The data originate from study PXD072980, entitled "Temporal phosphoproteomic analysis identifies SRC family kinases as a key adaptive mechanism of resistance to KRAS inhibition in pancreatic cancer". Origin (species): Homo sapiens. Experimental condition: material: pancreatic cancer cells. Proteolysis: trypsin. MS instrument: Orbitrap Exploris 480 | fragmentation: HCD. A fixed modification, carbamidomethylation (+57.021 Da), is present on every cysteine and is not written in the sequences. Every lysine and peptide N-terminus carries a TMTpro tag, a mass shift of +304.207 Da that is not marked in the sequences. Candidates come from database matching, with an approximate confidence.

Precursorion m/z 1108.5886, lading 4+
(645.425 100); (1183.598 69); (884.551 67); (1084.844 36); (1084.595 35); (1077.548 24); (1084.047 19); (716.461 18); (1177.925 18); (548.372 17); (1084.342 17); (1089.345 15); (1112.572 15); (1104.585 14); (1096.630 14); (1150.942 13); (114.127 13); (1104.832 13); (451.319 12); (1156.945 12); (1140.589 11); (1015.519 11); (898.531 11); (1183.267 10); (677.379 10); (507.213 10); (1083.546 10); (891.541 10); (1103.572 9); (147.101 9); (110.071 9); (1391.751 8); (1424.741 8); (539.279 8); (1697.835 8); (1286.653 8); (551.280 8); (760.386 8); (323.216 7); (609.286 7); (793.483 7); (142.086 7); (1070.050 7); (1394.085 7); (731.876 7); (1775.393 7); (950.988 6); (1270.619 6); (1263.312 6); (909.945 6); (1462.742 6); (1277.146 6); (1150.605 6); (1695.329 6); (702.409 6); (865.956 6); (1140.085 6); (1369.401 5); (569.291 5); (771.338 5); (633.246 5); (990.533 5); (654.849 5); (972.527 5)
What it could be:
1) GSIDREDGSLQGPIGNQHIY[Phospho]QPVGKPDPAAPPK, 90%
Modified residues: phosphorylation on Y20 | Formula: C174[13C]21H312N47[15N]6O61P | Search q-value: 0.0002 | Organism: Homo sapiens | Precursor neutral mass: 4430.325 Da | Order not shown by the fragments: G1-D4, R5-D7, G8-Q11, P13-N16, Q17-H18, Y20-Q21, P22-V23, G24-K25, P26-D27, P28-A29
Identified fragments:
* 110.071 = immonium H
* 323.216 = y3^2+
* 451.319 = y1
* 539.279 = b7^2+
* 548.372 = y2
* 645.425 = y3
* 677.379 = b4
* 702.409 = internal GKPD
* 716.461 = y4
* 731.876 = b11^2+
* 760.386 = b12^2+
* 793.483 = y10^2+
* 884.551 = y6
* 891.541 = y12^2+
* 898.531 = internal PVGKPD
* 950.988 = b16^2+
* 990.533 = y22^3+
* 1077.548 = b7
* 1083.546 = b18^2+
* 1084.047 = b18^2+ iso1
* 1096.630 = y8
* 1112.572 = b25^3+
* 1140.085 = b19^2+
* 1140.589 = b19^2+ iso1
* 1183.267 = b27^3+
* 1462.742 = b11